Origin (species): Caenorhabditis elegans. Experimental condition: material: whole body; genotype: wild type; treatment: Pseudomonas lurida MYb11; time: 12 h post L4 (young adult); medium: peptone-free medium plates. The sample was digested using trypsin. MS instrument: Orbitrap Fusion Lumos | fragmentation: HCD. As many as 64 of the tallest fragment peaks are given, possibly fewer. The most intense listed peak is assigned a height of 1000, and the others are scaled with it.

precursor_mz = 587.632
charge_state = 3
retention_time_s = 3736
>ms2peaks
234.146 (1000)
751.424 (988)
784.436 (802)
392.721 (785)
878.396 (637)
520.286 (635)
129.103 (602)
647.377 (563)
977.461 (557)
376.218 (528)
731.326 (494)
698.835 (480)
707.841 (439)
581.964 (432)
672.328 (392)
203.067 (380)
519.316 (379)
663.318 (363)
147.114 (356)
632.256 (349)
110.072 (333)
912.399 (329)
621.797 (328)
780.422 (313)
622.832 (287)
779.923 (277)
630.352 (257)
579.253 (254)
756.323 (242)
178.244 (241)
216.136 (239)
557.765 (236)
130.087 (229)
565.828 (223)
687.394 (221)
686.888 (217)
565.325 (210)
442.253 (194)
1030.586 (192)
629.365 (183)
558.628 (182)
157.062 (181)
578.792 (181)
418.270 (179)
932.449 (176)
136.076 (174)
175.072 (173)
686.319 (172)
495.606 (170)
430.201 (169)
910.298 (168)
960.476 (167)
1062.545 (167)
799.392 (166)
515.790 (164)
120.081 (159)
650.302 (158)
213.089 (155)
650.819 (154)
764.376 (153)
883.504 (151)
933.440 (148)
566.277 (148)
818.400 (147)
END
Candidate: SDGEKDVFVHQTAISK (prob. 99%)
Bonds covered: 14 of 15 | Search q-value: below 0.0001 | Protein: CSD domain-containing protein (cey-3, P91398) | Location: 83-98 | Protein's organism: Caenorhabditis elegans | Precursor neutral mass: 1759.874 Da | Order taken from the database: G3-E4
Peak labels: imm H at 110.072, imm F at 120.081, y1-H2O+ at 129.103, y1-NH3+ at 130.087, y1+ at 147.114, a2+ at 175.072, b2+ at 203.067, y2-H2O+ at 216.136, y2+ at 234.146, y7++ at 392.721, y4+ at 418.270, y8++ at 442.253, y9++ at 515.790, y5+ at 519.316, b10++ at 557.765, y15+++ at 558.628, y10++ at 565.325, y10++ isotope at 565.828, precursor-NH3+++ at 581.964, b11++ at 621.797, y11++ at 622.832, y6-H2O+ at 629.365, y6-NH3+ at 630.352, b6+ at 632.256, y6+ at 647.377, b12-H2O++ at 663.318, y12++ at 686.888, y12++ isotope at 687.394, b13-H2O++ at 698.835, b13++ at 707.841, b7+ at 731.326, b14++ at 764.376, y14++ at 779.923, y14++ isotope at 780.422, y7+ at 784.436, b15-NH3++ at 799.392, b8+ at 878.396, y8+ at 883.504, b9+ at 977.461, y9+ at 1030.586